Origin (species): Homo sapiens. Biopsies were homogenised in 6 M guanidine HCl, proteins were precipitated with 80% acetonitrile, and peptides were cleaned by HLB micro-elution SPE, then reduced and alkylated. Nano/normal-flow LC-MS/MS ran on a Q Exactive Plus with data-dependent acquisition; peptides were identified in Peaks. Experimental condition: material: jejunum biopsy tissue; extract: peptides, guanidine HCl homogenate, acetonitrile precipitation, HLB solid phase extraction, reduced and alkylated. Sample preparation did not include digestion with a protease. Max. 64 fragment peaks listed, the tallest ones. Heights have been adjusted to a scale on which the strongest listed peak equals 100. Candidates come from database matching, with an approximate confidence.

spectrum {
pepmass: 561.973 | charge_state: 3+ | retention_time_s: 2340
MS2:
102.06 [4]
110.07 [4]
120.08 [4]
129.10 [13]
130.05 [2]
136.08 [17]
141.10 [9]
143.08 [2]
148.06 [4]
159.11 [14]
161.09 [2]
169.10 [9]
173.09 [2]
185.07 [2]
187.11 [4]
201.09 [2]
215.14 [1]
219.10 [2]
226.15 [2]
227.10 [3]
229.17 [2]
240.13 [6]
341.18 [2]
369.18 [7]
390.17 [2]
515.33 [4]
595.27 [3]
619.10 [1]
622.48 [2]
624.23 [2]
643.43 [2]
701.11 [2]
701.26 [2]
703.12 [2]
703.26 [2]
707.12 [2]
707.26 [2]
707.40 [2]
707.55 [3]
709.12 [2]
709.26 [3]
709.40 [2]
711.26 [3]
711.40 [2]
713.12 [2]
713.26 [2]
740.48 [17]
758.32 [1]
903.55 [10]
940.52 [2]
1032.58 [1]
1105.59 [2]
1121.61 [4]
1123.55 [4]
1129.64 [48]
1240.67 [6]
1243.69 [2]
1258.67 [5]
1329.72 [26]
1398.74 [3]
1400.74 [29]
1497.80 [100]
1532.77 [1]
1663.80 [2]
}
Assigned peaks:
Imm-E	102.06
Imm-Y	136.08
internal AA	143.08
a2	159.11
b2-H2O	169.10
internal AE-CO	173.09
b2	187.11
internal AE	201.09
internal PK	226.15
internal EP	227.10
internal PAA	240.13
internal PAAE	369.18
internal PEY	390.17
y5	515.33
internal PAAEPE	595.27
y6	643.43
y7	740.48
y8	903.55
y9	1032.58
y10	1129.64
y11-H2O	1240.67
y11	1258.67
y12	1329.72
y13	1400.74
y14	1497.80
Peptide: SVPAAEPEYPKGIRAV
Probability: 99%
Alternative assignments: none in contention
Modifications: none; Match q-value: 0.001; Protein match: Adenylate kinase 2, mitochondrial (AK2, P54819); Neutral mass: 1682.897 Da; Residues the ladder does not order: S1-V2, G12-V16